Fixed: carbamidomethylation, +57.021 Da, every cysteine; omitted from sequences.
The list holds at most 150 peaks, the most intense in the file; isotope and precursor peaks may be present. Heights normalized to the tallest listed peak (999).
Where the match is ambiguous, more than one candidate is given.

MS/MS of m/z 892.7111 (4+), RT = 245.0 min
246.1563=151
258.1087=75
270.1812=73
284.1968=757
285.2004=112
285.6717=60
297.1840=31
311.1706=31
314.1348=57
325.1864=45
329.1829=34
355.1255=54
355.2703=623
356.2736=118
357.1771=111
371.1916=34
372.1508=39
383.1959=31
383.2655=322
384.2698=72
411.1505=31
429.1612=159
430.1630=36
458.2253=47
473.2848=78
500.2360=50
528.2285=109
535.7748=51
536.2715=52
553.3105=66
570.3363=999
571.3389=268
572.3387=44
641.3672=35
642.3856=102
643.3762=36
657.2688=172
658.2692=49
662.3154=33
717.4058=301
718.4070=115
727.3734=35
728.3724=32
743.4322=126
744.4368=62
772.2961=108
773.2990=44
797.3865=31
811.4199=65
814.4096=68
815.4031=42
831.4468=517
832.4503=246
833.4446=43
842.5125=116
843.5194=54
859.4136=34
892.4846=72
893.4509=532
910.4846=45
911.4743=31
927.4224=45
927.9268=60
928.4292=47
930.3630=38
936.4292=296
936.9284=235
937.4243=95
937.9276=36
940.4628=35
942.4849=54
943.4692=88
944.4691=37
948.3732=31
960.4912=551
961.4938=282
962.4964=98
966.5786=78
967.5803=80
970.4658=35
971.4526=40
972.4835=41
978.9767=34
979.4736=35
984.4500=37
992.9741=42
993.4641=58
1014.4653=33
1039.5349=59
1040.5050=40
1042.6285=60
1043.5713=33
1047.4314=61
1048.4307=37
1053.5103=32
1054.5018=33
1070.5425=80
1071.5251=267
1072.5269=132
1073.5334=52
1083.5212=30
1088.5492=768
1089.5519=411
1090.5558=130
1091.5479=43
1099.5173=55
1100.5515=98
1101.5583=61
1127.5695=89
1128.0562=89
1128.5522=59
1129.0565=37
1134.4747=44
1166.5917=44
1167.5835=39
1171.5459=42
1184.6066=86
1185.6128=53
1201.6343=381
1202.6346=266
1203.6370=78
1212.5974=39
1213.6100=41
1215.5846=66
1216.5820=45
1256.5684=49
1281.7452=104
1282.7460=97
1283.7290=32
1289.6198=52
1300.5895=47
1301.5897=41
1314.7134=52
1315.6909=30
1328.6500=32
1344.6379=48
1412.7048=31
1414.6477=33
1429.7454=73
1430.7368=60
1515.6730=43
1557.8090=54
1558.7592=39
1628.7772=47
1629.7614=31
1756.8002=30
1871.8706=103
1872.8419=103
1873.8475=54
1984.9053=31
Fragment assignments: 246.1563: y2+; 258.1087: int. QE; 270.1812: int. IGV; 284.1968: b3+; 285.2004: b3+ iso1; 285.6717: y5++; 311.1706: int. NTL-H2O; 314.1348: int. PES; 325.1864: int. PNL; 329.1829: int. NTL; 355.2703: a4+; 356.2736: a4+ iso1; 357.1771: int. LEN; 371.1916: int. IQE; 372.1508: int. QEN; 383.1959: int. GVPE; 383.2655: b4+; 384.2698: b4+ iso1; 429.1612: int. PESD; 430.1630: int. PESD iso1; 458.2253: int. LENT; 473.2848: y4+; 528.2285: int. PESDV; 535.7748: y9-H2O++; 536.2715: y9-H2O++ iso1; 553.3105: y5-NH3+; 570.3363: y5+; 571.3389: y5+ iso1; 572.3387: y5+ iso2; 657.2688: int. PESDVE; 658.2692: int. PESDVE iso1; 717.4058: y6+; 718.4070: y6+ iso1; 811.4199: b8+; 831.4468: y7+; 832.4503: y7+ iso1; 910.4846: b9+; 940.4628: b18-H2O++; 942.4849: y8-H2O+; 943.4692: y8-NH3+; 944.4691: y8-NH3+ iso1; 960.4912: y8+; 961.4938: y8+ iso1; 962.4964: y8+ iso2; 1039.5349: b10+; 1070.5425: y9-H2O+; 1071.5251: y9-NH3+; 1072.5269: y9-NH3+ iso1; 1073.5334: y9-NH3+ iso2; 1088.5492: y9+; 1089.5519: y9+ iso1; 1090.5558: y9+ iso2; 1184.6066: y10-NH3+; 1185.6128: y10-NH3+ iso1; 1201.6343: y10+; 1202.6346: y10+ iso1; 1203.6370: y10+ iso2; 1314.7134: y11+; 1429.7454: y12+; 1430.7368: y12+ iso1; 1557.8090: y13+
Possible identities:
1) LIGVPESDVEN[Deamidated]GTKLENTLQDIIQENFPNLAR	75%
2) LIGVPESDVENGTKLEN[Deamidated]TLQDIIQENFPNLAR	20%
The peaks do not settle the modification site.
Precursor neutral mass: 3566.815 Da

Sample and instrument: Sample from Homo sapiens. Recorded for this sample: material: cell line; strain: COV318. The digestion used trypsin. The experiment used HCD for fragmentation.